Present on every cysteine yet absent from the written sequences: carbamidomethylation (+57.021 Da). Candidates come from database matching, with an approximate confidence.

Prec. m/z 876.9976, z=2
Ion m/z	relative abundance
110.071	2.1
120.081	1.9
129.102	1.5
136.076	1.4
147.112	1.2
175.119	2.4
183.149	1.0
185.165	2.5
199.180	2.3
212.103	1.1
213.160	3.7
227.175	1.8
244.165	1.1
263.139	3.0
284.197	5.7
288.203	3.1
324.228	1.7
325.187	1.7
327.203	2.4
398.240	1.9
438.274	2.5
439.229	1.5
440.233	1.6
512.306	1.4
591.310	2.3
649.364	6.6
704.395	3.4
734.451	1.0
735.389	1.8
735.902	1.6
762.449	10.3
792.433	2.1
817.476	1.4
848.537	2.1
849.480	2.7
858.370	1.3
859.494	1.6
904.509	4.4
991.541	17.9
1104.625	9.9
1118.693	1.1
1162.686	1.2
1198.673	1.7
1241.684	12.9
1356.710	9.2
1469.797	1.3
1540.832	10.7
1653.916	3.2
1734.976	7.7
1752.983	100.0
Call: VLALDHLSSILSSEIR
Chance of being right: 0.99
Lower-ranked matches: none in contention
Calculated monoisotopic mass: 1751.9781 Da
Precursor error: +1.4 ppm
Share of listed intensity explained: 83%
Bonds covered: 13 of 15
Protein: WPP domain-interacting tail-anchored protein 2-like (LOC107801523, A0A1S4AUJ2)
Location: 92-107
Observed mass: 1751.981 Da
Assigned peaks: 110.071 immonium H, 175.119 y1, 185.165 a2, 199.180 internal IL-28, 213.160 b2, 227.175 internal IL, 284.197 b3, 288.203 y2, 512.306 b5, 591.310 y5, 649.364 b6, 704.395 y6, 734.451 a7, 762.449 b7, 817.476 y7, 849.480 b8, 904.509 y8, 991.541 y9, 1104.625 y10, 1162.686 b11, 1241.684 y11, 1356.710 y12, 1469.797 y13, 1540.832 y14, 1653.916 y15, 1752.983 parent

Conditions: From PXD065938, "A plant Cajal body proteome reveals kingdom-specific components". Species sampled: Nicotiana benthamiana. The sample: material: leaf nuclear fractions and isolated Cajal bodies; extract: fluorescence-activated sorted nuclei and particles, crosslink reversed; method: label-free, Orbitrap Exploris 480, top20 HCD; pooled peak list. For digestion, trypsin was used. Where isotope peaks gave a fragment's charge, it was converted to its singly charged m/z.